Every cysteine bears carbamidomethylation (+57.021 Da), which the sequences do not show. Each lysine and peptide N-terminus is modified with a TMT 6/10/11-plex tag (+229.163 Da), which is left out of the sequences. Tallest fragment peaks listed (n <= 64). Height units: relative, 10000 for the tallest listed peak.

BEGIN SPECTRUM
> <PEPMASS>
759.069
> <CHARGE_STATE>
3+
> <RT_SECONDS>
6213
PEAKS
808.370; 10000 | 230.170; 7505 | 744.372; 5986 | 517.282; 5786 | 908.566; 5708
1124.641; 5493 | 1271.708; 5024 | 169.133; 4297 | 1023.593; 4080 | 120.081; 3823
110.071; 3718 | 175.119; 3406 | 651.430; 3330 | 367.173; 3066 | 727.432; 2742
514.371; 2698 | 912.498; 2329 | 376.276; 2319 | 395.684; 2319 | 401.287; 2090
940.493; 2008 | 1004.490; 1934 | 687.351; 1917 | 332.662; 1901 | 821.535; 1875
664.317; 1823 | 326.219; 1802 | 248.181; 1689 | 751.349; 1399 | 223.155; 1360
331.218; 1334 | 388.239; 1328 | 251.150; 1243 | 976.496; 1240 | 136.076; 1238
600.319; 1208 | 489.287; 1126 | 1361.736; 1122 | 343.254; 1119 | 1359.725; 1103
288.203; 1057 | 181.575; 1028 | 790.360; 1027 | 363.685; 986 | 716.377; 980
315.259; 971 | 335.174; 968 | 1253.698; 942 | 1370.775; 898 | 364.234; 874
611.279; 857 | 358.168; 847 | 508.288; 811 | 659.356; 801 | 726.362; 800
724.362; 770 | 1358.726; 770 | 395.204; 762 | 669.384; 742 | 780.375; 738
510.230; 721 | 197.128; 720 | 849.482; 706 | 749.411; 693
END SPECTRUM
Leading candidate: TGEM(+15.99)SGPVFTDSGIHIILR (confidence 0.99)
Mods: oxidation on M4; Monoisotopic mass: 2274.1881 Da; Matched intensity: 75%; Source protein: Peptidyl-prolyl cis-trans isomerase NIMA-interacting 1 (Pin1, Q9QUR7); Location: 145-163; Species: Mus musculus; Order not shown by the fragments: G13-I14
Assigned peaks:
175.119 y1
288.203 y2
401.287 y3
514.371 y4
651.430 y5
326.219 y5++
821.535 y7
908.566 y8
1023.593 y9
1124.641 y10
1271.708 y11
1370.775 y12
331.218 b1
388.239 b2
517.282 b3
664.317 b4
751.349 b5
808.370 b6
1004.490 b8
1253.698 y11-H2O
600.319 b4-CH4SO
687.351 b5-CH4SO
744.372 b6-CH4SO
790.360 b6-H2O
940.493 b8-CH4SO
489.287 a3
780.375 a6
976.496 a8
169.133 internal PV-CO
197.128 internal PV
223.155 internal IH-CO
251.150 internal IH
364.234 internal IHI
395.204 internal SGIH
110.071 H immonium
120.081 F immonium
230.170 tag ion

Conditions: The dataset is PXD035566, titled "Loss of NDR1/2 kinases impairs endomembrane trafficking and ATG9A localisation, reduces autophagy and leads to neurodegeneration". Sample from Mus musculus. The protease used was trypsin. Fragmentation by HCD; spectra measured on Orbitrap Eclipse.